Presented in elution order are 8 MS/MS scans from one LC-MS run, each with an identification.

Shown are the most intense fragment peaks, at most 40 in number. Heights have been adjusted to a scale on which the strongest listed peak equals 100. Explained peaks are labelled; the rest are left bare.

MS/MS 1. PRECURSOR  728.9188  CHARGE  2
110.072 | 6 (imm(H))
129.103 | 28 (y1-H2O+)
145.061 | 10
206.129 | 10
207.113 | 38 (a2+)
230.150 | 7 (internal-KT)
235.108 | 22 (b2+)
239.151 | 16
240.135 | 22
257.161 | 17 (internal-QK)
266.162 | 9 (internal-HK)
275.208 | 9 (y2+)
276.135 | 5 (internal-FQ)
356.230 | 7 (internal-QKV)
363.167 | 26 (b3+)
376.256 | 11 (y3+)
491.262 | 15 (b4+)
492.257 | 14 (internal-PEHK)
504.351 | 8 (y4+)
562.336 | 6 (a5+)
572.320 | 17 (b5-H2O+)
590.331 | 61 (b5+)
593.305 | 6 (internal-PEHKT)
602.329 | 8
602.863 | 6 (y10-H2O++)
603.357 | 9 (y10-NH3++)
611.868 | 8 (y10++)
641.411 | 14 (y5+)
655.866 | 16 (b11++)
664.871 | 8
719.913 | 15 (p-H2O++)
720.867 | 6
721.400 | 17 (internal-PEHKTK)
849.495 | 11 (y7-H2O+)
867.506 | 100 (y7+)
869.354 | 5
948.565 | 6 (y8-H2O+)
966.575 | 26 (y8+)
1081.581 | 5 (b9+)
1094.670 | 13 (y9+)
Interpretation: SFQKVPEHKTKK [high]
Precursor error: +2.2 ppm
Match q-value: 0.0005

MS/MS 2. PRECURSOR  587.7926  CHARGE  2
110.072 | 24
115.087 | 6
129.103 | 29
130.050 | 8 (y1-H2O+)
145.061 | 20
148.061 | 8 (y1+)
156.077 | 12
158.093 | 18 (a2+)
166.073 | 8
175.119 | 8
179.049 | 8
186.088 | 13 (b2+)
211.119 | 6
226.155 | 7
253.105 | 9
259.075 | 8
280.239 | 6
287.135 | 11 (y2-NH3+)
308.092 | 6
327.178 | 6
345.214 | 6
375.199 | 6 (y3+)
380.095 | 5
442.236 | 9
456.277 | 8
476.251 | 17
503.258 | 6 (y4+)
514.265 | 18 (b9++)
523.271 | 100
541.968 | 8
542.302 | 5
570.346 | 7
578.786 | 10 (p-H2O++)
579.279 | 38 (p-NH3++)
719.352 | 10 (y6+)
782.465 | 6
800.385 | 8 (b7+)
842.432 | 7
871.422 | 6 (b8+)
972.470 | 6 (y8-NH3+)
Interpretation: NANRCLQARE [high]
Precursor error: +2.9 ppm
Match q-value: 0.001

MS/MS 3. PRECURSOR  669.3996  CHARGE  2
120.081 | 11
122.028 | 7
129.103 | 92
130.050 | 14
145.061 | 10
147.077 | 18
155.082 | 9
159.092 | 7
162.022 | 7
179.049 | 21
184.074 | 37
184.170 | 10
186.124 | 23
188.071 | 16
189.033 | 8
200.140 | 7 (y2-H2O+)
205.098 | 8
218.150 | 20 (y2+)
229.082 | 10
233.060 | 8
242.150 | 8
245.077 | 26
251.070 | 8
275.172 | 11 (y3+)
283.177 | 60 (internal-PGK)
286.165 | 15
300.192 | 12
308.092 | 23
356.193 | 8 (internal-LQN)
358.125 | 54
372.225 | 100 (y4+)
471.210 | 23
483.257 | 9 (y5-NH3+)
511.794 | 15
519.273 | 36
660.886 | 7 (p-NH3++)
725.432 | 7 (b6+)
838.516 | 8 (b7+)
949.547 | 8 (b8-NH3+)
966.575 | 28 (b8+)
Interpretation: KLQNLQLQPGKA [fairly high]
Precursor error: +1.5 ppm
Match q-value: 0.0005

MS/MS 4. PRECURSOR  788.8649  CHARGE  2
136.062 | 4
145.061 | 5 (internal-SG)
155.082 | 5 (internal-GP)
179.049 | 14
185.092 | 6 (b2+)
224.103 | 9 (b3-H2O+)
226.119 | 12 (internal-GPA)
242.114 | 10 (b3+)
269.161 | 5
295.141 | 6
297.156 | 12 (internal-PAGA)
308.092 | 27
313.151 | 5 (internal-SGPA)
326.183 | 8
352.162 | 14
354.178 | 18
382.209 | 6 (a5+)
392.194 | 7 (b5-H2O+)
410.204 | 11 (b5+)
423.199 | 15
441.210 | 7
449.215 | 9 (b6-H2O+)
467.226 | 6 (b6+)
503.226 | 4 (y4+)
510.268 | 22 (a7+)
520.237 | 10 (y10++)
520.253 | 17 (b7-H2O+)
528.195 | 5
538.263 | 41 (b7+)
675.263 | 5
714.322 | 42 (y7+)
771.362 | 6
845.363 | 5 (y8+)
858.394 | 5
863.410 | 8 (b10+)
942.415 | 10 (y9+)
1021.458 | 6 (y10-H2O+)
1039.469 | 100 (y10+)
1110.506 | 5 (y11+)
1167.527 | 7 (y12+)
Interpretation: PSGPAGAPPMPGGPHSY [high]
Precursor error: +0.8 ppm
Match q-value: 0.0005

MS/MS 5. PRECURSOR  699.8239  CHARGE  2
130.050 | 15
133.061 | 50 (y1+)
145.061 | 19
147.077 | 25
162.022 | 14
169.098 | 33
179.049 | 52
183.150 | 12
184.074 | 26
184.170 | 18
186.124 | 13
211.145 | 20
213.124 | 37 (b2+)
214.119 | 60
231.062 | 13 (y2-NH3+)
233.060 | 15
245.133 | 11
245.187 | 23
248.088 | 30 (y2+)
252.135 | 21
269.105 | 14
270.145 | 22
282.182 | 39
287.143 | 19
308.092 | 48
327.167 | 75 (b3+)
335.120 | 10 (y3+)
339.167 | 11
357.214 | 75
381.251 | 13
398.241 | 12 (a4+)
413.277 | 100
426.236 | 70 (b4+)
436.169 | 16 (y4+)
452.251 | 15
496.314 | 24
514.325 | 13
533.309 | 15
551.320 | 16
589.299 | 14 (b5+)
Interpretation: (ac)-AVNVYSTSVTSDN [high]
Precursor error: +1.6 ppm
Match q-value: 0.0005

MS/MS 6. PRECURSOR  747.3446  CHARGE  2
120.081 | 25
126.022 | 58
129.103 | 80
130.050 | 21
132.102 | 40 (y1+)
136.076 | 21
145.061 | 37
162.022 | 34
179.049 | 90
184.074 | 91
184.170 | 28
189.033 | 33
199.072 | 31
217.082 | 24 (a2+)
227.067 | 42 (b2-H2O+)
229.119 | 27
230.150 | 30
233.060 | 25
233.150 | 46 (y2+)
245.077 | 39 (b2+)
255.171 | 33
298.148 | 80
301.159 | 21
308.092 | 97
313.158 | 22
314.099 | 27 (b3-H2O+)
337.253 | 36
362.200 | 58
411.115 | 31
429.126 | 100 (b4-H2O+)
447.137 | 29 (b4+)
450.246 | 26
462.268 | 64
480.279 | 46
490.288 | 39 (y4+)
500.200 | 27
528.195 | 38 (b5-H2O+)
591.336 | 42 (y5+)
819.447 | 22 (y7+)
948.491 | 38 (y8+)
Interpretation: EDSDVEDLTKETL [high]
Precursor error: -2.3 ppm
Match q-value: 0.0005

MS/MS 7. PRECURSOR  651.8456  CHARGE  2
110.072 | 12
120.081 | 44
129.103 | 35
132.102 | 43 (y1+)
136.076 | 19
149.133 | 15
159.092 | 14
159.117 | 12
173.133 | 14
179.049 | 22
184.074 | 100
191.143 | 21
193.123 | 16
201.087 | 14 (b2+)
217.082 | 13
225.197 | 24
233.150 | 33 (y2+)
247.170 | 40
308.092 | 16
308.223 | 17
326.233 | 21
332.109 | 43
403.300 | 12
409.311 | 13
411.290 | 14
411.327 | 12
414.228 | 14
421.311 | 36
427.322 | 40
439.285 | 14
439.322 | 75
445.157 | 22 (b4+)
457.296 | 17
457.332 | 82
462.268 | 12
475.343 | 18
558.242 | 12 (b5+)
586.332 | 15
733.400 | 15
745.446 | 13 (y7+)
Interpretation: (ac)-ASEDIAKLAETL [fairly high]
Precursor error: +4.0 ppm
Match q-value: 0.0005

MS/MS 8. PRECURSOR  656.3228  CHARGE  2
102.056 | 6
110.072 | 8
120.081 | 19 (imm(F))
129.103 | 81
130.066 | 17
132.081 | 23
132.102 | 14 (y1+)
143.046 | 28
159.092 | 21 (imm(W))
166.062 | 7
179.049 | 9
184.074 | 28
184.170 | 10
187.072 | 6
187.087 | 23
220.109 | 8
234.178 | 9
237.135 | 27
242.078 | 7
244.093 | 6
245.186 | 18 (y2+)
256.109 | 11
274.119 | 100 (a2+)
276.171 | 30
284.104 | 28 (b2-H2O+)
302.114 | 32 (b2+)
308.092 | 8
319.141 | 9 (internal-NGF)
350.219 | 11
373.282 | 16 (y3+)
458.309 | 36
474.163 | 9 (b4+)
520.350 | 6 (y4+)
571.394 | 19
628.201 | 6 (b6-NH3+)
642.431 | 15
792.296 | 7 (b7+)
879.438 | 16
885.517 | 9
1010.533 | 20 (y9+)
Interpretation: DWGDNGFFKIL [high]
Precursor error: +1.2 ppm
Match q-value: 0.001

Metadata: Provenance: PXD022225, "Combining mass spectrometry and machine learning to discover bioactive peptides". Sample source (organism): Mus musculus. Sample details: material: liver; strain: C57BL/KS; genotype: Lepr db/+; health: lean control; time: age 15 weeks. A protease was not used on the sample before the peptides were measured. Fragmented by HCD.